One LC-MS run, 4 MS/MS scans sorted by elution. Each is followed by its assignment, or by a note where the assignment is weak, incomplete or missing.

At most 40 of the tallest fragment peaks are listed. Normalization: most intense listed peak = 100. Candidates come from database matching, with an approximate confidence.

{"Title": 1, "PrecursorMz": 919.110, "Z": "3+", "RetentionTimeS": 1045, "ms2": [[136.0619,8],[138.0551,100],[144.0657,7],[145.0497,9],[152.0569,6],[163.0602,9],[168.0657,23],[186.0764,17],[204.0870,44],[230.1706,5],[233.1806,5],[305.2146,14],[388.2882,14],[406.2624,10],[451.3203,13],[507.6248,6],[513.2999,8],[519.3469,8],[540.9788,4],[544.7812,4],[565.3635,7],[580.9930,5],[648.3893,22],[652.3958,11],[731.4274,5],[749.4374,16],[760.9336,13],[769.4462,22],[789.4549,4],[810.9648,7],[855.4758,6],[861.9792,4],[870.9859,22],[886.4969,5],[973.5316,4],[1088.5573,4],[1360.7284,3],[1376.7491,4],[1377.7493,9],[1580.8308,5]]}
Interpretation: [+304.2071]-TLETHSN[+1216.4229]K[+304.2071] isolated at M+1 (confidence 90%)
PTMs: a TMTpro tag on the N-terminus, an N-glycan of composition HexNAc2Hex5 on N7 and a TMTpro tag on K8
Bonds covered: 7 of 7
Source protein: Sortilin-related receptor (Sorl1, O88307)
Peak identities:
HexNAc fragment oxonium	138.0551
HexNAc fragment oxonium	144.0657
HexNAc-2H2O oxonium	168.0657
HexNAc-H2O oxonium	186.0764
HexNAc oxonium	204.0870
tag ion	305.2146
b1	406.2624
y1	451.3203
Y0(3+)	513.2999
b2	519.3469
y2	565.3635
Y1(3+)	580.9930
b3	648.3893
y3	652.3958
b4-H2O	731.4274
b4	749.4374
Y0(2+)	769.4462
y4	789.4549
Y1(2+)	870.9859
b5	886.4969
b6	973.5316

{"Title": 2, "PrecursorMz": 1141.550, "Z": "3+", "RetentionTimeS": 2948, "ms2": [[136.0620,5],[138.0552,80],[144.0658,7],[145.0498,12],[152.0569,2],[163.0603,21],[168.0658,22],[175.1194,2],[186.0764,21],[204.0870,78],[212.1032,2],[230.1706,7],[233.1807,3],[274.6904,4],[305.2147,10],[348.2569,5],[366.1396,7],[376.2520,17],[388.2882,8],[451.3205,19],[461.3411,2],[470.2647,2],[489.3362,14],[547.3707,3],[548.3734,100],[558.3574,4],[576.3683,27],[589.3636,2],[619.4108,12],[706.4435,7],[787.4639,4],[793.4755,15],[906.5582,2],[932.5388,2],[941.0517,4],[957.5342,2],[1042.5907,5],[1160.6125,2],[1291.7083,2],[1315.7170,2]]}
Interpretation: [+304.2071]-ALSPN[+1540.5285]STISSAPK[+304.2071] isolated at M+1 (confidence 90%)
PTMs: a TMTpro tag on the N-terminus, an N-glycan of composition HexNAc2Hex7 on N5 and a TMTpro tag on K13
Bonds covered: 10 of 12
Peak identities:
HexNAc fragment oxonium	138.0552
HexNAc fragment oxonium	144.0658
HexNAc-2H2O oxonium	168.0658
HexNAc-H2O oxonium	186.0764
HexNAc oxonium	204.0870
int(PN)	212.1032
y2(2+)	274.6904
tag ion	305.2147
a1	348.2569
HexHexNAc oxonium	366.1396
b1	376.2520
y1	451.3205
a2	461.3411
b2	489.3362
y2	548.3734
b3-H2O	558.3574
b3	576.3683
y3	619.4108
y4	706.4435
b5	787.4639
y5	793.4755
y6	906.5582
Y0(2+)	941.0517
b7-H2O	957.5342
Y1(2+)	1042.5907
b11-H2O	1315.7170

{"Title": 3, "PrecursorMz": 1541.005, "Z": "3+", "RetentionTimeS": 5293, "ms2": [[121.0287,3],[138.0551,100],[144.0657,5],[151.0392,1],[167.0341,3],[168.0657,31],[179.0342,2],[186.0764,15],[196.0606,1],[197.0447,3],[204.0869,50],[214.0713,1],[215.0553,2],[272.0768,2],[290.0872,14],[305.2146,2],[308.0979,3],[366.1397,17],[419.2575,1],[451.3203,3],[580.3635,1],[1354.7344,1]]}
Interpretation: no reliable match

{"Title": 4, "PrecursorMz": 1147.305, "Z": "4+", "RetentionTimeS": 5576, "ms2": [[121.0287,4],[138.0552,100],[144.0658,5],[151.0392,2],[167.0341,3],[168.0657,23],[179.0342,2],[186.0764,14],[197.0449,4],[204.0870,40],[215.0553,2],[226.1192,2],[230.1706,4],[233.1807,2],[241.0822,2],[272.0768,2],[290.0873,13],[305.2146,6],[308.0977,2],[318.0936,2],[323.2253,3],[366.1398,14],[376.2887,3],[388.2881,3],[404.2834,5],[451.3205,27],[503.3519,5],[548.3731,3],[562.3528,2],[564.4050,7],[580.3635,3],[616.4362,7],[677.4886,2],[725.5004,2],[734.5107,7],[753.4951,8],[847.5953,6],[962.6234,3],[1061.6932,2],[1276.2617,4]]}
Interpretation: no confident match

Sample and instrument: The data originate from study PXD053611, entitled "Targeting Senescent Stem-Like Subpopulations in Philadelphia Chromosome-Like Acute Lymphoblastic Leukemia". The sample was sourced from Mus musculus. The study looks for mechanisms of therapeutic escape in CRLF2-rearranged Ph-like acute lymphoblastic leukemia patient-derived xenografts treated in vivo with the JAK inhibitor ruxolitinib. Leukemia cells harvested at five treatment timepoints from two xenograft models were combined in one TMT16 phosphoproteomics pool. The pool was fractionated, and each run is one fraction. Sample details: run type: fraction series; material: leukemia cells from xenograft; health: CRLF2-rearranged Ph-like B-cell acute lymphoblastic leukemia; treatment: ruxolitinib in vivo; extract: TiO2 phosphopeptide enrichment; mixed channels: ruxolitinib 0, 3, 7, 28, 56 days in two xenograft models; fraction: 4. The proteins underwent trypsin digestion. Acquisition: HCD on Q Exactive HF.